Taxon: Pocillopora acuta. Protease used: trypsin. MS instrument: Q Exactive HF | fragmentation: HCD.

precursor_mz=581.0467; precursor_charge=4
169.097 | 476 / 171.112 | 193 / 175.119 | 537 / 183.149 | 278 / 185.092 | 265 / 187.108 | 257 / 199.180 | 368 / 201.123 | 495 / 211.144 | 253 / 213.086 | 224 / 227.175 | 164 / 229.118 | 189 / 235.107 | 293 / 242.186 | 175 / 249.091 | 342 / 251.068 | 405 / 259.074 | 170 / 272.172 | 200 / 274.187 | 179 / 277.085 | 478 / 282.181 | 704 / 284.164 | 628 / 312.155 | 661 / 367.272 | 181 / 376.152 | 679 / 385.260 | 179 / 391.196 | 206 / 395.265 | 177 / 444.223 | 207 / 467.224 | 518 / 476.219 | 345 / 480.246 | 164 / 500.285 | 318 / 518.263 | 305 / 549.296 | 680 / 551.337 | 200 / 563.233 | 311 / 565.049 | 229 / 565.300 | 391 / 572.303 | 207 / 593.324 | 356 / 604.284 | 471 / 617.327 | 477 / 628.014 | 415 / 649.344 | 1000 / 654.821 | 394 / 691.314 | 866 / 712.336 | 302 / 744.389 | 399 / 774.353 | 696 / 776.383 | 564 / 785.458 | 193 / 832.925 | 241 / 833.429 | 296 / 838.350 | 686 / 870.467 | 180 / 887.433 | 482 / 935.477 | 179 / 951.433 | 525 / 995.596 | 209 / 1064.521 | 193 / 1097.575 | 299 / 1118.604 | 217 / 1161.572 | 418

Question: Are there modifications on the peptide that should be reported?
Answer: Yes. To be listed: oxidation on M1 and oxidation on M14.

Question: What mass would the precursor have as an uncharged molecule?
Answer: 2320.158 Da. Working: subtract the proton mass 1.00728 from the m/z, then multiply by 4.

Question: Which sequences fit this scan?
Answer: {"M(ox)EVPALIKDFPLLM(ox)SHYER": 0.99}

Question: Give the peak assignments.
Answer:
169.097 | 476 [none] / 171.112 | 193 [none] / 175.119 | 537 [y1] / 183.149 | 278 [none] / 185.092 | 265 [none] / 187.108 | 257 [none] / 199.180 | 368 [none] / 201.123 | 495 [none] / 211.144 | 253 [none] / 213.086 | 224 [b2-CH4SO] / 227.175 | 164 [none] / 229.118 | 189 [none] / 235.107 | 293 [none] / 242.186 | 175 [none] / 249.091 | 342 [a2] / 251.068 | 405 [none] / 259.074 | 170 [b2-H2O] / 272.172 | 200 [none] / 274.187 | 179 [none] / 277.085 | 478 [b2] / 282.181 | 704 [internal PAL] / 284.164 | 628 [none] / 312.155 | 661 [b3-CH4SO] / 367.272 | 181 [none] / 376.152 | 679 [b3] / 385.260 | 179 [none] / 391.196 | 206 [internal KDF] / 395.265 | 177 [internal PALI] / 444.223 | 207 [y7-CH4SO²⁺] / 467.224 | 518 [y3] / 476.219 | 345 [y7²⁺] / 480.246 | 164 [b5-CH4SO] / 500.285 | 318 [none] / 518.263 | 305 [none] / 549.296 | 680 [none] / 551.337 | 200 [none] / 563.233 | 311 [none] / 565.049 | 229 [prec-CH4SO⁴⁺] / 565.300 | 391 [prec-CH4SO⁴⁺+i] / 572.303 | 207 [none] / 593.324 | 356 [b6-CH4SO] / 604.284 | 471 [y4] / 617.327 | 477 [none] / 628.014 | 415 [none] / 649.344 | 1000 [y16³⁺] / 654.821 | 394 [y10²⁺] / 691.314 | 866 [y5] / 712.336 | 302 [y11²⁺] / 744.389 | 399 [y12-CH4SO²⁺] / 774.353 | 696 [y6-CH4SO] / 776.383 | 564 [y12²⁺] / 785.458 | 193 [none] / 832.925 | 241 [y13²⁺] / 833.429 | 296 [y13²⁺+i] / 838.350 | 686 [y6] / 870.467 | 180 [none] / 887.433 | 482 [y7-CH4SO] / 935.477 | 179 [none] / 951.433 | 525 [y7] / 995.596 | 209 [none] / 1064.521 | 193 [y8] / 1097.575 | 299 [y9-CH4SO] / 1118.604 | 217 [none] / 1161.572 | 418 [y9]

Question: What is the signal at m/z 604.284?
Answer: mz=604.284; ion=y4; description=the last 4 residues (HYER), charge 1+

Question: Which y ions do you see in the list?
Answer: y1, y3, y4, y5, y6, y7, y8, y9, y10, y11, y12, y13 and y16.

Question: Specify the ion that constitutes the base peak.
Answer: m/z: 649.344 | Ion: y16³⁺ | Description: the last 16 residues (PALIKDFPLLMSHYER), charge 3+

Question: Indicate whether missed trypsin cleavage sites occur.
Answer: 1 left uncut: after K8.